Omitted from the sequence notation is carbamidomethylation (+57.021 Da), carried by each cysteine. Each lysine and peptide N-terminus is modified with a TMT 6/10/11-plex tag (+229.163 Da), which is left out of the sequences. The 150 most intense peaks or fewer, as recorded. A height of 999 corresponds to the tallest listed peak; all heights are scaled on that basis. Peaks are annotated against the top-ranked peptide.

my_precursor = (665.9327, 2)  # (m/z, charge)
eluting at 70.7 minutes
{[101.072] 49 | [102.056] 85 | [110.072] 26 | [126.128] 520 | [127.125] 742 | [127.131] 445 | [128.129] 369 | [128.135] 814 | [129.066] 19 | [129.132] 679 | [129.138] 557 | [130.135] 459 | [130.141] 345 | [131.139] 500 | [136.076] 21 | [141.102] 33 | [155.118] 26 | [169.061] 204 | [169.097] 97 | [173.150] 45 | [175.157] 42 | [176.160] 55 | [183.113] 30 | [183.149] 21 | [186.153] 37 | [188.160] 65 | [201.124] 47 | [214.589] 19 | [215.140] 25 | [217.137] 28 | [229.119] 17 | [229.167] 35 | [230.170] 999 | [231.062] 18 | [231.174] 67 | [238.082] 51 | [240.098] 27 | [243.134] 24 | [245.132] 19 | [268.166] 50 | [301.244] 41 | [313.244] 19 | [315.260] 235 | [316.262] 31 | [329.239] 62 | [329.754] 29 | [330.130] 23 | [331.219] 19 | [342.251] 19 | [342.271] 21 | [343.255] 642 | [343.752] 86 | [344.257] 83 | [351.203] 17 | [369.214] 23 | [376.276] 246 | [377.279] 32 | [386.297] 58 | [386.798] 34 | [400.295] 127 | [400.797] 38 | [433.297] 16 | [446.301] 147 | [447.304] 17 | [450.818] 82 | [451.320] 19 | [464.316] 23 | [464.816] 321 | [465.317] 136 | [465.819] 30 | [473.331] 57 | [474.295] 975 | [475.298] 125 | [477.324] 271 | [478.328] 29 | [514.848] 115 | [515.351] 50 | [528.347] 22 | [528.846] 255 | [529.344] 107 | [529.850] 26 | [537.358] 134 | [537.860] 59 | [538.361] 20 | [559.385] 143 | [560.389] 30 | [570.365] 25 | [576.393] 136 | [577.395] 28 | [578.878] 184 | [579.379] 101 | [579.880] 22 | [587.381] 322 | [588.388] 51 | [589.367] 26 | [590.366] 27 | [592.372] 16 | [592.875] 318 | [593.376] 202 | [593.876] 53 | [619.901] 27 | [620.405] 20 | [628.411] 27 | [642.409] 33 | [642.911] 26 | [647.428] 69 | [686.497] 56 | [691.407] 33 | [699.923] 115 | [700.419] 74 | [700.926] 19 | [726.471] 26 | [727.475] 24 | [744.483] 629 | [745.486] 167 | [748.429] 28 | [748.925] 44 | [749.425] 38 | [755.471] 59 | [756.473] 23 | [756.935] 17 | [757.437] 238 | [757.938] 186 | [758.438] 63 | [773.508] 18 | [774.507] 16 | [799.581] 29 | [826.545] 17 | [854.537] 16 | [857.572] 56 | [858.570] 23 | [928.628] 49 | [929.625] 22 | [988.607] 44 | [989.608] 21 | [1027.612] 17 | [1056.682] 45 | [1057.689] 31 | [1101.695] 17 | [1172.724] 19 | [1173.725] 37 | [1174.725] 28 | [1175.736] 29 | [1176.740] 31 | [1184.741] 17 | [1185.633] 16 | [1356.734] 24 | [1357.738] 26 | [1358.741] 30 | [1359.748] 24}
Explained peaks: 376.276: y1, 477.324: y2, 576.393: y3, 647.428: y4, 744.483: y5, 857.572: y6, 988.607: y7, 343.255: b1, 474.295: b2, 587.381: b3, 755.471: b5, 854.537: b6, 726.471: y5-H2O, 315.260: a1, 446.301: a2, 559.385: a3, 727.475: a5, 826.545: a6, 141.102: int(PA-CO), 169.097: int(PA), 183.113: int(VT-H2O), 201.124: int(VT), 217.137: int(MI-CO), 245.132: int(MI), 268.166: int(PAV), 369.214: int(PAVT), 230.170: intact tag, 126.128: reporter, 127.125: reporter, 127.131: reporter, 128.129: reporter, 128.135: reporter, 129.132: reporter, 129.138: reporter, 130.135: reporter, 130.141: reporter, 131.139: reporter, 231.174: intact tag isotope, 316.262: a1 isotope, 344.257: b1 isotope, 377.279: y1 isotope, 447.304: a2 isotope, 475.298: b2 isotope, 478.328: y2 isotope, 560.389: a3 isotope, 577.395: y3 isotope, 588.388: b3 isotope, 745.486: y5 isotope, 756.473: b5 isotope, 858.570: y6 isotope, 989.608: y7 isotope
Proposed sequence: LMIPAVTK
Probability: 99%
Could also be: nothing close
Theoretical neutral mass: 1329.8460 Da | Error: +3.7 ppm | Protein match: Titin (Ttn, A2ASS6) | Species: Mus musculus | Neutral mass: 1329.851 Da | Order not fixed by the main ion series: none

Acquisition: Species sampled: Mus musculus. The sample: material: skeletal muscle. Protein cleavage by trypsin. Recorded on Q Exactive HF.